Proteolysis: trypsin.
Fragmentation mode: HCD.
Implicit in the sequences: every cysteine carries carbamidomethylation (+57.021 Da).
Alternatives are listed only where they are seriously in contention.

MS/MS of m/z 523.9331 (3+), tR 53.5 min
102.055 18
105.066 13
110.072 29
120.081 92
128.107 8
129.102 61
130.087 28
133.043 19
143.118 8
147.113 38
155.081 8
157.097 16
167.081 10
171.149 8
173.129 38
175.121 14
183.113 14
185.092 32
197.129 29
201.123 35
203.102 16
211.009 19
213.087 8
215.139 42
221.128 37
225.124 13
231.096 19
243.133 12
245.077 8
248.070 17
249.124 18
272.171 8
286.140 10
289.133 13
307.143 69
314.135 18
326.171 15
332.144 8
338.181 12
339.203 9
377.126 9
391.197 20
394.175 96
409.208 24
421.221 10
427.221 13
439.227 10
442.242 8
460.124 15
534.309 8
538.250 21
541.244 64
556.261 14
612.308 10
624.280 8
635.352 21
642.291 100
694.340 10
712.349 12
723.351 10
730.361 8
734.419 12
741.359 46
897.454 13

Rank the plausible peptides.
ELTTEVGVVTFSCK, probability 99%

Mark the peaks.
102.055 (a1) | 120.081 (imm. F) | 129.102 (y1-H2O) | 130.087 (y1-NH3) | 133.043 (imm. C(cam)) | 147.113 (y1) | 157.097 (internal VG) | 173.129 (internal VT-CO) | 183.113 (internal VT-H2O) | 185.092 (internal TT-H2O) | 201.123 (internal VT) | 203.102 (internal TT) | 213.087 (internal TE-H2O) | 215.139 (a2) | 221.128 (internal TF-CO) | 225.124 (b2-H2O) | 231.096 (internal TE) | 243.133 (b2) | 248.070 (internal SC) | 249.124 (internal TF) | 286.140 (internal EVG) | 289.133 (y2-H2O) | 307.143 (y2) | 314.135 (internal TTE-H2O) | 326.171 (b3-H2O) | 332.144 (internal TTE) | 394.175 (y3) | 427.221 (b4-H2O) | 541.244 (y4) | 556.261 (b5-H2O) | 624.280 (y5-H2O) | 642.291 (y5) | 712.349 (b7-H2O) | 723.351 (y6-H2O) | 730.361 (b7) | 741.359 (y6) | 897.454 (y8)

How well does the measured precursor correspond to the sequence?
By calculation the m/z is 523.9325, which means an error of +1.2 ppm.